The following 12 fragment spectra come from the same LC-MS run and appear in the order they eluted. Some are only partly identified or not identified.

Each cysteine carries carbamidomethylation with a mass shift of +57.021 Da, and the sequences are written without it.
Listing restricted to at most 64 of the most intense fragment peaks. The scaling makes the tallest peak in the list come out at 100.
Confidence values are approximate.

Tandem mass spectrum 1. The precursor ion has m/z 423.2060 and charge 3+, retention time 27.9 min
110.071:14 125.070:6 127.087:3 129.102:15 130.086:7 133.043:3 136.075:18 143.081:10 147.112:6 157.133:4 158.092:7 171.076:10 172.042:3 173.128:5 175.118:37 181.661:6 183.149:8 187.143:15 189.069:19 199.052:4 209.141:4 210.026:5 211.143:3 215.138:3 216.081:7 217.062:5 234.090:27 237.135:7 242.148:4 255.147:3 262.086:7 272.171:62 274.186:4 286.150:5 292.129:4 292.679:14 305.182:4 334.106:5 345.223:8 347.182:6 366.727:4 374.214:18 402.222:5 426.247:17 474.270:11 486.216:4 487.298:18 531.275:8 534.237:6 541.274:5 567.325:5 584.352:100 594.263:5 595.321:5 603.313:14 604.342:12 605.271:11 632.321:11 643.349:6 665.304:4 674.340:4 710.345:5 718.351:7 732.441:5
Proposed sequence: HVQDNAEEAVR - very high, 99%
Chemical formula: C51H82N18O20 | Intensity explained: 18% | Order not fixed by the main ion series: H1-V2, Q3-N5
Peak labels:
mz,ion
175.12,y_1 +R
274.19,y_2 +V
345.22,y_3 +A
474.27,y_4 +E
603.31,y_5 +E
674.34,y_6 +A
237.14,b_2 +HV
594.26,b_5 +QDN
665.30,b_6 +A
158.09,y_1-NH3
347.18,b_3-H2O
209.14,a_2
110.07,imm. H
Probable second peptide in the scan: GALAM[+15.9949]DPR (2+), giving b_3 242.15, y_2 272.17, y_4 534.24, y_5 605.27, y_6 718.35

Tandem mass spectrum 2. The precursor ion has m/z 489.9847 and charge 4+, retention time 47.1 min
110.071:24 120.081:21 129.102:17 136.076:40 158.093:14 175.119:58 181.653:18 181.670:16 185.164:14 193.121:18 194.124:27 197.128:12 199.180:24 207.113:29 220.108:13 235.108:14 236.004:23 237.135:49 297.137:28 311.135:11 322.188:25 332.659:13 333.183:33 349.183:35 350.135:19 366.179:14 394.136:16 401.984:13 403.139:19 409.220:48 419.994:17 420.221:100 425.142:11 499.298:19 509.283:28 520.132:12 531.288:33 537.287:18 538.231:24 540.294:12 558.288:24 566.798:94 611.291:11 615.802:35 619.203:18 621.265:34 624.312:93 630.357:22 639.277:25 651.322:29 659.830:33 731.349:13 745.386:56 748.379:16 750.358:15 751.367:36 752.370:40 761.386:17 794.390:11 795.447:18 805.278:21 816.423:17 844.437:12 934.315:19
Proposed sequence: VHEDGTADDRLPNQSFR - very high, 99%
Chemical formula: C81H125N27O30 | Intensity explained: 44% | Order not fixed by the main ion series: V1-H2, D4-G5, R10-L11
Peak labels:
mz,ion
175.12,y_1 +R
322.19,y_2 +F
409.22,y_3 +S
537.29,y_4 +Q
651.32,y_5 +N
748.38,y_6 +P
509.28,y_8++ +RL
566.80,y_9++ +D
624.31,y_10++ +D
659.83,y_11++ +A
237.14,b_2 +VH
366.18,b_3 +E
538.23,b_5 +DG
639.28,b_6 +T
158.09,y_1-NH3
731.35,y_6-NH3
844.44,y_7-NH3
558.29,y_9-NH3++
615.80,y_10-NH3++
621.27,b_6-H2O
311.14,b_6-H2O++
110.07,imm. H
120.08,imm. F
Probable second peptide in the scan: YADVGGELR (2+), giving b_2 235.11, b_3 350.14, y_5 531.29, y_6 630.36, y_7 745.39, y_8 816.42

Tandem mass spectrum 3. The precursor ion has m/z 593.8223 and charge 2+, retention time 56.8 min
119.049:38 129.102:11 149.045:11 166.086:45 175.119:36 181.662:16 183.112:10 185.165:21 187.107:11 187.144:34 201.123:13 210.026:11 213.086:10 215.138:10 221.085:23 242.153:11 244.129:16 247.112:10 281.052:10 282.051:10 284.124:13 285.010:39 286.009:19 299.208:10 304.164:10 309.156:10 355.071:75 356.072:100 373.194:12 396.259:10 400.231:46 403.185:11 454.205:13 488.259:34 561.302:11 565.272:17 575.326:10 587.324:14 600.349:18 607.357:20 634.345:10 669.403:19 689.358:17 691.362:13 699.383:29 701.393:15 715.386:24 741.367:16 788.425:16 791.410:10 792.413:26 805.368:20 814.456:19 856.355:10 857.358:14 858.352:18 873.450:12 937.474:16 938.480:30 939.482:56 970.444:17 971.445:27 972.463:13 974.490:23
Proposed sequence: VLCVQVGAAGGR - very high, 99%
Chemical formula: C49H87N17O15S | Intensity explained: 18% | Order not fixed by the main ion series: V1-L2, G7-G11
Peak labels:
mz,ion
175.12,y_1 +R
488.26,y_6
587.32,y_7 +V
715.39,y_8 +Q
814.46,y_9 +V
974.49,y_10 +C
373.19,b_3 +VLC
699.38,b_6 +VQV
938.48,b_10-NH3
185.17,a_2
Probable second peptide in the scan: KGLPPNPDATSTSLPGAR (3+), giving b_3 299.21, b_4 396.26, y_4 400.23, y_6 600.35, b_6 607.36, y_7 701.39, y_8 788.43

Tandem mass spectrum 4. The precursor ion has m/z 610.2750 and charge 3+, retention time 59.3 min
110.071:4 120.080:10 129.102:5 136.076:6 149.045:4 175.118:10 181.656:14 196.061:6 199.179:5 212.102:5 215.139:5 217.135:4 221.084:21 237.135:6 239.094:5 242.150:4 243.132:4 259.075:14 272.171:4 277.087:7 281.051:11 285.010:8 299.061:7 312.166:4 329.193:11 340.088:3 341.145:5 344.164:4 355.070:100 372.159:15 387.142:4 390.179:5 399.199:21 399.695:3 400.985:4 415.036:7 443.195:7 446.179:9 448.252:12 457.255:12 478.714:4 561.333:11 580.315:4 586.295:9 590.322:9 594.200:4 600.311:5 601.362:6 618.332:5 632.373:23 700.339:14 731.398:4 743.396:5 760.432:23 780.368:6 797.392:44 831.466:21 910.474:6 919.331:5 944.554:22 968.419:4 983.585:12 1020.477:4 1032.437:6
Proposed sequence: QM[+15.9949]HM[+15.9949]DPFLPNEGAPGR - high, 90%
Chemical formula: C77H117N23O25S2 | Intensity explained: 28% | Order not fixed by the main ion series: Q1-F7, G12-A13, P14-G15
Peak labels:
mz,ion
175.12,y_1 +R
329.19,y_3 +PG
457.26,y_5 +GA
586.30,y_6 +E
700.34,y_7 +N
797.39,y_8 +P
399.20,y_8++
910.47,y_9 +L
1032.44,b_8
312.17,y_3-NH3
780.37,y_8-NH3
212.10,b_2-CH4SO
259.08,b_2-NH3
341.15,PNE internal
110.07,imm. H
120.08,imm. F

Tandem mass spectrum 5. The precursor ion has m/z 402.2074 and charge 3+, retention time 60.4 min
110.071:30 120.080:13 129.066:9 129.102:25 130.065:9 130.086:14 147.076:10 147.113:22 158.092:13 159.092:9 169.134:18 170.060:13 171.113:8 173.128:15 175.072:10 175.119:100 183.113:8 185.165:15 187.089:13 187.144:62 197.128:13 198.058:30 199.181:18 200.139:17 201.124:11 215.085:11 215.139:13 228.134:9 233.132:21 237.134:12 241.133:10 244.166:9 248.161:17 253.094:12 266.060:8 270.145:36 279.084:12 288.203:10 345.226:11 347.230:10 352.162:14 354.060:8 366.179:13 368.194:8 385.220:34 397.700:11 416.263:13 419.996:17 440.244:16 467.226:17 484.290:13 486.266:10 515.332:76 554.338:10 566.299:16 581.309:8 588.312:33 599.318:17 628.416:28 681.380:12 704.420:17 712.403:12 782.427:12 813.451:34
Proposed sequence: M[+15.9949]MITLDHVTK - low, 60% / MM[+15.9949]ITLDHVTK - low, 40%
Peak labels for the leading candidate:
mz,ion
147.11,y_1 +K
248.16,y_2 +T
347.23,y_3 +V
484.29,y_4 +H
599.32,y_5 +D
712.40,y_6 +L
813.45,y_7 +T
279.08,b_2 +M[+15.9949]M
129.10,y_1-H2O
130.09,y_1-NH3
581.31,y_5-H2O
215.09,b_2-CH4SO
110.07,imm. H

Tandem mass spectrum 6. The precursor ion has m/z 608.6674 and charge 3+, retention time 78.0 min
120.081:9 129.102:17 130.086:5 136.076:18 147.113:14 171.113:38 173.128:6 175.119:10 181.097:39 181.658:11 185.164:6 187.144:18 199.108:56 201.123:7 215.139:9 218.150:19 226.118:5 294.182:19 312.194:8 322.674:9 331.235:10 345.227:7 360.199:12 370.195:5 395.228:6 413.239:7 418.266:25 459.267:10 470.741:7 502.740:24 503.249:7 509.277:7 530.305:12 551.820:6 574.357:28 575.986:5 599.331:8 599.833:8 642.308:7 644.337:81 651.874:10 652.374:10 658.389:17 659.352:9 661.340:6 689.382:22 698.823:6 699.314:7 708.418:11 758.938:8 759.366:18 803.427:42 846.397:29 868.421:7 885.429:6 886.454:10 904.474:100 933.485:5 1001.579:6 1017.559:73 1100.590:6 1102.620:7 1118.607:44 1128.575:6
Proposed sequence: SGYTLSLTNTKPTITAR - high, 90%
Chemical formula: C79H134N22O27 | Intensity explained: 10% | Order not fixed by the main ion series: S1-Y3, S6-L7, N9-K11, P12-A16
Peak labels:
mz,ion
175.12,y_1 +R
658.39,y_6
1001.58,y_9 +NTK
1102.62,y_10 +T
551.82,y_10++
651.87,y_12++ +SL
708.42,y_13++ +L
758.94,y_14++ +T
599.83,y_11-NH3++
136.08,imm. Y
652.37,y_12++ 13C
Probable second peptide in the scan: RVVVSKDDTVIVDGGGTAEAVANR (4+), giving y_3 360.20, y_4 459.27, y_5 530.31, y_6 659.35

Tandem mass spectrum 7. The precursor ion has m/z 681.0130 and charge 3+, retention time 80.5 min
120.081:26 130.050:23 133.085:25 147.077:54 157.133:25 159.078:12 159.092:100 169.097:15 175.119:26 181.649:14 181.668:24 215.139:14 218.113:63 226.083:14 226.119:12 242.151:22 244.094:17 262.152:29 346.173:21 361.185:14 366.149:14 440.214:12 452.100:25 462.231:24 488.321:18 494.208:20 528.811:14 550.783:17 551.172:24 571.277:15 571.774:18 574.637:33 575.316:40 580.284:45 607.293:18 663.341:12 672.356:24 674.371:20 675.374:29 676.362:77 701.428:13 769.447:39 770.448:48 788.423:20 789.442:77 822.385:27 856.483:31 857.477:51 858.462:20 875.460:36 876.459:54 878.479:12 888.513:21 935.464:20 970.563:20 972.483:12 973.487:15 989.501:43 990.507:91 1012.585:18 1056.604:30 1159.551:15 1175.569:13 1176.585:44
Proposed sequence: GDNPPSASTASPAVLTLTGER - high, 90%
Chemical formula: C85H141N25O33 | Intensity explained: 18% | Order not fixed by the main ion series: G1-S11, P12-A13, G19-E20
Peak labels:
mz,ion
175.12,y_1 +R
361.19,y_3 +GE
462.23,y_4 +T
575.32,y_5 +L
676.36,y_6 +T
789.44,y_7 +L
888.51,y_8 +V
1056.60,y_10 +PA
528.81,y_10++
Probable second peptide in the scan: ALWNSNGELISR (2+), giving y_2 262.15, y_4 488.32, y_7 788.42, y_8 875.46, y_9 989.50

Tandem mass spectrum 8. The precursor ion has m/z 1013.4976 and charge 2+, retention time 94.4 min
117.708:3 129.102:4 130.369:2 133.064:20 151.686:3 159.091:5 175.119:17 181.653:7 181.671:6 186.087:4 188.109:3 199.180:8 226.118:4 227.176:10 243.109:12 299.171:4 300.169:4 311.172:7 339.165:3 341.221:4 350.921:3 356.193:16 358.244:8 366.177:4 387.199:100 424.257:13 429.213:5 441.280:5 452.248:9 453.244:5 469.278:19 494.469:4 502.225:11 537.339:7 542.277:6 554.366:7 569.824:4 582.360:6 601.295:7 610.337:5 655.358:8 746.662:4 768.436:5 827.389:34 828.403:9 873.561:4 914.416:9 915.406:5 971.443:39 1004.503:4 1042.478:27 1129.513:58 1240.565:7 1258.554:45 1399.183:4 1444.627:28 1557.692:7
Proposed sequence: LLGGQLWESAGSPEVDPDR - very high, 99%
Chemical formula: C88H136N24O31 | Intensity explained: 75% | Order not fixed by the main ion series: P13-E14, P17-D18
Peak labels:
mz,ion
175.12,y_1 +R
387.20,y_3 +PD
502.23,y_4 +D
601.30,y_5 +V
827.39,y_7 +PE
914.42,y_8 +S
971.44,y_9 +G
1042.48,y_10 +A
1129.51,y_11 +S
1258.55,y_12 +E
1444.63,y_13 +W
227.18,b_2 +LL
341.22,b_4 +GG
469.28,b_5 +Q
582.36,b_6 +L
768.44,b_7 +W
452.25,b_5-NH3
199.18,a_2
441.28,a_5
554.37,a_6
1004.50,p-H2O++
186.09,GQ internal
243.11,GGQ internal
299.17,GQL internal
300.17,LW internal
356.19,LGGQ internal
429.21,LWE internal
159.09,imm. W

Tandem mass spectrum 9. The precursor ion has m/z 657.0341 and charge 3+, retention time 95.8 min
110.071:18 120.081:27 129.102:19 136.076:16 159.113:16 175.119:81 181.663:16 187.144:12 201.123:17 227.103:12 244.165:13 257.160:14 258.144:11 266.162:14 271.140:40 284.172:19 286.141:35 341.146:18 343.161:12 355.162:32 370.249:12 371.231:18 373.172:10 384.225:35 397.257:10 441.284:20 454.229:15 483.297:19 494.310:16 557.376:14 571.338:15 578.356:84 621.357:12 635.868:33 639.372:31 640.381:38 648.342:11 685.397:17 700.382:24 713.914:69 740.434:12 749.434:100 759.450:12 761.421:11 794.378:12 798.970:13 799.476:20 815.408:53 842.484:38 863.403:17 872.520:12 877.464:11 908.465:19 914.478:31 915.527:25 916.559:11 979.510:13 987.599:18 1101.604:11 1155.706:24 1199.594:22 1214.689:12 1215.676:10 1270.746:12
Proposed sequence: GDISVAGVDPAHLQLVLHK - very high, 99%
Chemical formula: C88H145N25O26 | Intensity explained: 45% | Order not fixed by the main ion series: G1-I3, P10-A11, H12-V16, H18-K19
Peak labels:
mz,ion
284.17,y_2 +HK
397.26,y_3 +L
494.31,y_8++
1155.71,y_10 +PA
578.36,y_10++
635.87,y_11++ +D
685.40,y_12++ +V
713.91,y_13++ +G
749.43,y_14++ +A
798.97,y_15++ +V
842.48,y_16++ +S
286.14,b_3 +GDI
373.17,b_4 +S
129.10,y_1-H2O
266.16,y_2-H2O
740.43,y_14-H2O++
355.16,b_4-H2O
454.23,b_5-H2O
258.14,a_3
201.12,IS internal
343.16,AGVD internal
371.23,ISVA internal
110.07,imm. H
799.48,y_15++ 13C

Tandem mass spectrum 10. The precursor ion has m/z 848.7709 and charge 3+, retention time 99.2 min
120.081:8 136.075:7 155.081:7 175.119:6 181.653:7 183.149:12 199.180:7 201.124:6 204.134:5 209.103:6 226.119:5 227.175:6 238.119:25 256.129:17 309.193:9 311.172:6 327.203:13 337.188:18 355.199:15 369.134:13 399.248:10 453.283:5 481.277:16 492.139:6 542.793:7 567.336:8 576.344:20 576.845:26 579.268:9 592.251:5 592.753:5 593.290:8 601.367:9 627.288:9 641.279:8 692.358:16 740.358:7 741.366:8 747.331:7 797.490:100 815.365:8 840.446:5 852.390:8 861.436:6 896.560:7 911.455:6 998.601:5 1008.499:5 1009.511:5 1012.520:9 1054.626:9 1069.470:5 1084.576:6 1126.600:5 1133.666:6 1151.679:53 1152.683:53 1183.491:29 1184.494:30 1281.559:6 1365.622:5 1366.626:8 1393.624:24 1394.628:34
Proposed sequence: AHCPLLCTDDPLPGTVPVANVIGK - very high, 99%
Chemical formula: C111H182N30O34S2 | Intensity explained: 74% | Order not fixed by the main ion series: A1-H2, P4-L5, T8-D10, P11-L12, G14-T15, P17-V18, A19-I22, G23-K24
Peak labels:
mz,ion
204.13,y_2 +GK
601.37,y_6
797.49,y_8 +PV
399.25,y_8++
896.56,y_9 +V
1054.63,y_11 +GT
1151.68,y_12 +P
576.34,y_12++
209.10,b_2 +AH
369.13,b_3 +C
579.27,b_5 +PL
692.36,b_6 +L
852.39,b_7 +C
1183.49,b_10 +TDD
592.25,b_10++
1393.62,b_12 +PL
1133.67,y_12-H2O
567.34,y_12-H2O++
1365.62,a_12
155.08,PG internal
199.18,LL-CO internal
201.12,TV internal
227.18,LL internal
238.12,PGT-H2O internal
256.13,PGT internal
327.20,NVI internal
355.20,PGTV internal
481.28,PVANV internal
492.14,CTDD internal
576.85,y_12++ 13C
592.75,b_10++ 13C
1152.68,y_12 13C
1184.49,b_10 13C
1394.63,b_12 13C

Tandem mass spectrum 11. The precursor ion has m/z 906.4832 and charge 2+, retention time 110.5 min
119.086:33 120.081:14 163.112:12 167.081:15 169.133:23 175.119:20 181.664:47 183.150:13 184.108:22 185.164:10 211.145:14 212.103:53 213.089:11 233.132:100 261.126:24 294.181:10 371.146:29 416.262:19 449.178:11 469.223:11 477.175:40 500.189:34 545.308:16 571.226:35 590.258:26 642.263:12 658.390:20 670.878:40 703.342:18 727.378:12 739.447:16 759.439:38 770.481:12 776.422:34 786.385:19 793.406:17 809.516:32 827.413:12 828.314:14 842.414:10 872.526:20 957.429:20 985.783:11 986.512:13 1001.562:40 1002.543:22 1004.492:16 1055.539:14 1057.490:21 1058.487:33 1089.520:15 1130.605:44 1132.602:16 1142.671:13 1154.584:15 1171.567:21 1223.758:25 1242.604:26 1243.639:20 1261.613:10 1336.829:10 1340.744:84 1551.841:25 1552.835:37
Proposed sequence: M[+15.9949]IPNPLEELTLEQLR - very high, 99%
Chemical formula: C79H134N20O26S | Intensity explained: 40% | Order not fixed by the main ion series: M1-I2, P3-N4, P5-L6, Q13-L14
Peak labels:
mz,ion
175.12,y_1 +R
416.26,y_3 +QL
545.31,y_4 +E
658.39,y_5 +L
759.44,y_6 +T
872.53,y_7 +L
1001.56,y_8 +E
1130.61,y_9 +E
1340.74,y_11 +PL
670.88,y_11++
1551.84,y_13 +PN
776.42,y_13++
261.13,b_2 +M[+15.9949]I
1154.58,b_10
294.18,b_3-CH4SO
793.41,b_7-H2O
233.13,a_2
1552.84,y_13 13C

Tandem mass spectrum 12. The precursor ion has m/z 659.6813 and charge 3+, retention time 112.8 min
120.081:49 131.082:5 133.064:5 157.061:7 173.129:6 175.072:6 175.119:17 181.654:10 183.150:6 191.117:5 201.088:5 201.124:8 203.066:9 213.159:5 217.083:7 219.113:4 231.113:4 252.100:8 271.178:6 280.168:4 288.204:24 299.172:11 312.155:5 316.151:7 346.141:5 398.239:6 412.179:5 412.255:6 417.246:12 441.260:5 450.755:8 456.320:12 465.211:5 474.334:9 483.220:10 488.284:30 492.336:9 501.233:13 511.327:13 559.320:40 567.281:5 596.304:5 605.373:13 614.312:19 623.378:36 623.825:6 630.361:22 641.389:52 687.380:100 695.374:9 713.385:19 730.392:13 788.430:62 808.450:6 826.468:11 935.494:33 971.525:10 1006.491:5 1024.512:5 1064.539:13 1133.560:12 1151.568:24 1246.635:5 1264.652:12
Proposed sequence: SDLGGALVLSEFTGAAAELR - very high, 99%
Chemical formula: C86H141N23O30 | Intensity explained: 72% | Order not fixed by the main ion series: S1-D2, G4-A6
Peak labels:
mz,ion
175.12,y_1 +R
288.20,y_2 +L
417.25,y_3 +E
488.28,y_4 +A
559.32,y_5 +A
280.17,y_5++
630.36,y_6 +A
687.38,y_7 +G
788.43,y_8 +T
935.49,y_9 +F
1064.54,y_10 +E
1151.57,y_11 +S
1264.65,y_12 +L
203.07,b_2 +SD
316.15,b_3 +L
501.23,b_6 +GGA
614.31,b_7 +L
713.39,b_8 +V
826.47,b_9 +L
271.18,y_2-NH3
1133.56,y_11-H2O
567.28,y_11-H2O++
1246.64,y_12-H2O
623.83,y_12-H2O++
730.39,y_14-NH3++
412.18,b_5-H2O
483.22,b_6-H2O
596.30,b_7-H2O
695.37,b_8-H2O
808.45,b_9-H2O
175.07,a_2
173.13,LS-CO internal
201.09,AE internal
201.12,LS internal
213.16,LV internal
217.08,SE internal
299.17,LGGA internal
120.08,imm. F

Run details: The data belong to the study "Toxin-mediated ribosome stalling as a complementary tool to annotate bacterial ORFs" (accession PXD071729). Material from Mycobacterium tuberculosis H37Rv was analysed. Digestion: trypsin. Mass spectrometer used: Orbitrap Eclipse.